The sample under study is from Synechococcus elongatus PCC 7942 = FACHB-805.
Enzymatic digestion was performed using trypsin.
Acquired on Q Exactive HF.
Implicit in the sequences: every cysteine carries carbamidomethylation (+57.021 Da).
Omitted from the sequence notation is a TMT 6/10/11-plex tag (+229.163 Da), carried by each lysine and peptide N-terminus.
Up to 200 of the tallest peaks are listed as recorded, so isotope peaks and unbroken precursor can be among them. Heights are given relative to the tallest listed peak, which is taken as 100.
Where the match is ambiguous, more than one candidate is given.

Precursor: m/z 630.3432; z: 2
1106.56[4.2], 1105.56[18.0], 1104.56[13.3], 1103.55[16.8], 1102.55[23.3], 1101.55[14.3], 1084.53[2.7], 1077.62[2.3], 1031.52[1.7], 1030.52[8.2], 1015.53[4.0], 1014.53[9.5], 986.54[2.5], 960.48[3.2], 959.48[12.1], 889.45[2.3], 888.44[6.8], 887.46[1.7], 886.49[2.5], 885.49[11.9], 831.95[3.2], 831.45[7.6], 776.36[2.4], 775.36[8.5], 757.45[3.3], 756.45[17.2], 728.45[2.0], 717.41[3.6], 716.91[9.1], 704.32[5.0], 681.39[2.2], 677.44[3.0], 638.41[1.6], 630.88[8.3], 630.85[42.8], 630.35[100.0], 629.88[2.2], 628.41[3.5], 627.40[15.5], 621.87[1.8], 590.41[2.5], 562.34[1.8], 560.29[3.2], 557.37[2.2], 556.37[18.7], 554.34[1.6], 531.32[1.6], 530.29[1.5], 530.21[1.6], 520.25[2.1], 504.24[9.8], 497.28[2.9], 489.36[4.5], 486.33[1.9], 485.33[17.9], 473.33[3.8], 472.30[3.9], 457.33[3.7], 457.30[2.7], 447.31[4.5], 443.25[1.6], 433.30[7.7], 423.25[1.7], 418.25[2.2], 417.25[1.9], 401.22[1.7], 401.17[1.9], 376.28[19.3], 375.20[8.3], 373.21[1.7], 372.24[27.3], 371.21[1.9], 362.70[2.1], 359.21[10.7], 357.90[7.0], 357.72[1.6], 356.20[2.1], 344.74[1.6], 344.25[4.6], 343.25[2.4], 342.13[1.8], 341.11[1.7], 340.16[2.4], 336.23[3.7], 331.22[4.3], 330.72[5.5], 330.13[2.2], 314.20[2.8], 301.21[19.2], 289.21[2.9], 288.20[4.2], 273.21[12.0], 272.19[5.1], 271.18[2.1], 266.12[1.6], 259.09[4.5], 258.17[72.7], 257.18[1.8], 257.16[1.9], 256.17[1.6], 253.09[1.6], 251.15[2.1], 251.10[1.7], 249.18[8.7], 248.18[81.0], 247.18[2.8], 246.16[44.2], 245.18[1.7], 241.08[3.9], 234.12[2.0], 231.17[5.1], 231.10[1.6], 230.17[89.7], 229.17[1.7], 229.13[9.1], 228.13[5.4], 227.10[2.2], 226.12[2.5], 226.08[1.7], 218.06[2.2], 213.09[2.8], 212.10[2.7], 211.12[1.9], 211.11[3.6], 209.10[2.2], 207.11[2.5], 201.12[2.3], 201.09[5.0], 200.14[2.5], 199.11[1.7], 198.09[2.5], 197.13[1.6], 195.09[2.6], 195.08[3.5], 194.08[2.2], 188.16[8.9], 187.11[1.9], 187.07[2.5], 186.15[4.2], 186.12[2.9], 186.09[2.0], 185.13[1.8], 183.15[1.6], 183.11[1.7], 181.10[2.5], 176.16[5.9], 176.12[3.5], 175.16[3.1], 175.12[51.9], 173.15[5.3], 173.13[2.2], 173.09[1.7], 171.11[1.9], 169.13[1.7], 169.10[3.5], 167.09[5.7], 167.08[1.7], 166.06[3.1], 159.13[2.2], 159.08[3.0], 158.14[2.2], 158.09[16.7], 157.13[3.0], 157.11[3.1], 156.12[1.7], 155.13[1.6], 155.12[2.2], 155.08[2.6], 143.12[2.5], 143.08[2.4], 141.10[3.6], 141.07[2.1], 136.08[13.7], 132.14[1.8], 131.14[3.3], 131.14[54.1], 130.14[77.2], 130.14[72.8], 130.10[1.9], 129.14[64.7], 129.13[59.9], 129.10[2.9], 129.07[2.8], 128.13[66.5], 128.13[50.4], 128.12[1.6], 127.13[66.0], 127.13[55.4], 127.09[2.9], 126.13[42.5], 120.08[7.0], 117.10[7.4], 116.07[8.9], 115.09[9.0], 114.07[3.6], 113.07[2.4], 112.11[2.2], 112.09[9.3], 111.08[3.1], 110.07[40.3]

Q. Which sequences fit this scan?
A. {"AAIAAEEEAR": "very strong"}

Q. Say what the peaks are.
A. y(1) (175.12); y(2) (246.16); y(3) (375.20); y(4) (504.24); y(6) (704.32); y(7) (775.36); y(8) (888.44); y(9) (959.48); b(1) (301.21); b(2) (372.24); b(3) (485.33); b(4) (556.37); b(5) (627.40); b(6) (756.45); b(7) (885.49); b(8) (1014.53); y(1)-H2O (157.11); y(1)-NH3 (158.09); y(2)-NH3 (229.13); a(1) (273.21); a(2) (344.25); a(3) (457.33); a(6) (728.45); a(8) (986.54); p++ (630.35); internal AIA (256.17); internal AEE (330.13); internal AAEE (401.17); R-NH3 immonium (112.09); intact tag (230.17); tag reporter (126.13); tag reporter (127.13); tag reporter (127.13); tag reporter (128.12); tag reporter (128.13); tag reporter (128.13); tag reporter (129.13); tag reporter (129.14); tag reporter (130.14); tag reporter (130.14); tag reporter (131.14); tag reporter (131.14); tag reporter 13C (132.14); y(1) 13C (176.12); intact tag 13C (231.17); b(3) 13C (486.33); b(4) 13C (557.37); b(5) 13C (628.41); p++ 13C (630.85); b(6) 13C (757.45); y(7) 13C (776.36); b(7) 13C (886.49); y(8) 13C (889.45); y(9) 13C (960.48); b(8) 13C (1015.53)